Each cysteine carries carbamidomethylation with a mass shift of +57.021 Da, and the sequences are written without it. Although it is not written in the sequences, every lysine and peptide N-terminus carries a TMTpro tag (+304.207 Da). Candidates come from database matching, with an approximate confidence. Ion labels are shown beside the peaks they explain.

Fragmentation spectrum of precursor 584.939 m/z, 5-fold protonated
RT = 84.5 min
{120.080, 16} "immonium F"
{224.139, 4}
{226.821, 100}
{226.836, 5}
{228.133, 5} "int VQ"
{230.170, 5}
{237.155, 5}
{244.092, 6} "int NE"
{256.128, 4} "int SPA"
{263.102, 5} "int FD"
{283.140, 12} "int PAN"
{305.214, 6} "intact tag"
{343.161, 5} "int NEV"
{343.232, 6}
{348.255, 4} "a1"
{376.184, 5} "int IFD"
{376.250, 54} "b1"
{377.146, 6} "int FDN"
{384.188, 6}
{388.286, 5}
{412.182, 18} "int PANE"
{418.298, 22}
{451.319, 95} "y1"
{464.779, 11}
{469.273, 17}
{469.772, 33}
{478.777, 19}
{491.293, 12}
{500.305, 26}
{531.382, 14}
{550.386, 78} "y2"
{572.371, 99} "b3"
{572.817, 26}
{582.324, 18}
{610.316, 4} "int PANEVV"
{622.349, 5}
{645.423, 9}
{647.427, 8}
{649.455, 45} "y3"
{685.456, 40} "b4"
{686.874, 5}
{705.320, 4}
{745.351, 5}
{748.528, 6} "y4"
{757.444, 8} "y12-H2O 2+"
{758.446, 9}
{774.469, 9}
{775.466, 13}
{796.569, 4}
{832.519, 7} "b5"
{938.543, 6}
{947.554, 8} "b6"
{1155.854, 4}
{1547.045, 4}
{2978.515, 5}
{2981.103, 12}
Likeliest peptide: APVIFDNTVQVSVSPANEVVVK
Reliability: probable
Calculated monoisotopic mass: 2919.6567 Da | Explained intensity: 55% | From protein: Large ribosomal subunit protein uL6 (rplF, Q6MJ27) | Protein's organism: Bdellovibrio bacteriovorus | Measured neutral mass: 2919.659 Da

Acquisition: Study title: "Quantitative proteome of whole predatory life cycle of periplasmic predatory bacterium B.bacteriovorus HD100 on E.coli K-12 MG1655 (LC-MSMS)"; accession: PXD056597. This sample is of Bdellovibrio bacteriovorus HD100 origin. Experimental condition: strain: HD100 and K-12 MG1655; material: cell pellet; genotype: wild type; medium: Ca/HEPES buffer. The digestion used trypsin. The mass spectrometer was Orbitrap Fusion Lumos.